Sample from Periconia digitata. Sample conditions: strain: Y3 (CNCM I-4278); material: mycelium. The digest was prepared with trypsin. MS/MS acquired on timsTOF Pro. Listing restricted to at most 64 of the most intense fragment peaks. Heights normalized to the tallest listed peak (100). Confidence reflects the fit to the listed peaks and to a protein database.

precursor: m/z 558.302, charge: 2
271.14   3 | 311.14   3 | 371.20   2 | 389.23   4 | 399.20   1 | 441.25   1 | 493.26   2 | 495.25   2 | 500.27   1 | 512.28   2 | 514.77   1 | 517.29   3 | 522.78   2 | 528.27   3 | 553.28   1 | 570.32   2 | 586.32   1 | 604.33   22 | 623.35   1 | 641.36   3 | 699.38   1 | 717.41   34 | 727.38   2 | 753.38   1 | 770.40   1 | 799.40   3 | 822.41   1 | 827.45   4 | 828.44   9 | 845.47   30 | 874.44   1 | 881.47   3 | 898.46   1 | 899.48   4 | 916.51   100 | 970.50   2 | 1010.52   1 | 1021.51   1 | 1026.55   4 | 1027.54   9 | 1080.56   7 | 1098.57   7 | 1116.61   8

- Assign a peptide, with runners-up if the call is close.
  #1 AQAQLSQLEK - 0.99

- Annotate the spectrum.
  271.14: b(3) | 389.23: y(3) | 495.25: b(5)-NH3 | 500.27: y(4)-NH3 | 512.28: b(5) | 517.29: y(4) | 522.78: y(9)²⁺ | 586.32: y(5)-H2O | 604.33: y(5) | 699.38: a(7) | 717.41: y(6) | 727.38: b(7) | 827.45: y(7)-H2O | 828.44: y(7)-NH3 | 845.47: y(7) | 899.48: y(8)-NH3 | 916.51: y(8) | 1026.55: y(9)-H2O | 1027.54: y(9)-NH3

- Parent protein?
  Protein YOP1 (PDIGIT_LOCUS6518, A0A9W4UFR1), residues 7 to 16.

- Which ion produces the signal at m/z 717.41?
  The peak at m/z 717.41 belongs to y(6), i.e. the last 6 residues (LSQLEK), charge 1+.